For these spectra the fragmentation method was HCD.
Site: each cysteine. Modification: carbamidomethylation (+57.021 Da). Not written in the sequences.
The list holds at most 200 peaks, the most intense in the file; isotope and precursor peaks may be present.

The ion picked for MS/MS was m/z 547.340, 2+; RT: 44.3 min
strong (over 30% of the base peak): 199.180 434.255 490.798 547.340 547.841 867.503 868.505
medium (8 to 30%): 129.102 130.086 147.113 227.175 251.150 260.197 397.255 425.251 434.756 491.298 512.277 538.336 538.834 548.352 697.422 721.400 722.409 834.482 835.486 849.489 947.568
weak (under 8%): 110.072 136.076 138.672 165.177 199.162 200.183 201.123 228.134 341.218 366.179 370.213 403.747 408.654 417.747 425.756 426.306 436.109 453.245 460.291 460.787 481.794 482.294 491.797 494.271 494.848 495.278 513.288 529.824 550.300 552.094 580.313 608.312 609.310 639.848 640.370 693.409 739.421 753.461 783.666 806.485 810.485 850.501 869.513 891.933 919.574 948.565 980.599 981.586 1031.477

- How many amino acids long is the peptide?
  Peptide length = 10 residues.

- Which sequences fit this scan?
  LLGGLKDHLK - 0.99

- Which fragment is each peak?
  - immonium H, 110.072
- y1-H2O+, 129.102
- y1-NH3+, 130.086
- y1+, 147.113
- a2+, 199.180
- a2+ isotope, 200.183
- b2+, 227.175
- internal LGG, 228.134
- internal HL, 251.150
- y2+, 260.197
- b4+, 341.218
- internal DHL, 366.179
- y3+, 397.255
- b8++, 417.747
- y8-H2O++, 425.251
- y8-H2O++ isotope, 425.756
- y8++, 434.255
- y8++ isotope, 434.756
- y9-H2O++, 481.794
- y9-H2O++ isotope, 482.294
- y9++, 490.798
- y9++ isotope, 491.298
- y9++ 2nd isotope, 491.797
- y4-H2O+, 494.271
- y4-H2O+ isotope, 495.278
- y4+, 512.277
- parent-H2O++, 538.336
- parent-H2O++ isotope, 538.834
- parent++, 547.340
- parent++ isotope, 547.841
- b7+, 697.422
- y6+, 753.461
- a8+, 806.485
- y7+, 810.485
- b8+, 834.482
- b8+ isotope, 835.486
- y8-H2O+, 849.489
- y8+, 867.503
- y8+ isotope, 868.505
- y8+ 2nd isotope, 869.513
- a9+, 919.574
- b9+, 947.568
- b9+ isotope, 948.565

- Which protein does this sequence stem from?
  Glutamine--fructose-6-phosphate aminotransferase [isomerizing] 2 (GFPT2, O94808), residues 353 to 362.

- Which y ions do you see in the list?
  y1, y2, y3, y4, y6, y7, y8 and y9.

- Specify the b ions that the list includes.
  b2, b4, b7, b8 and b9.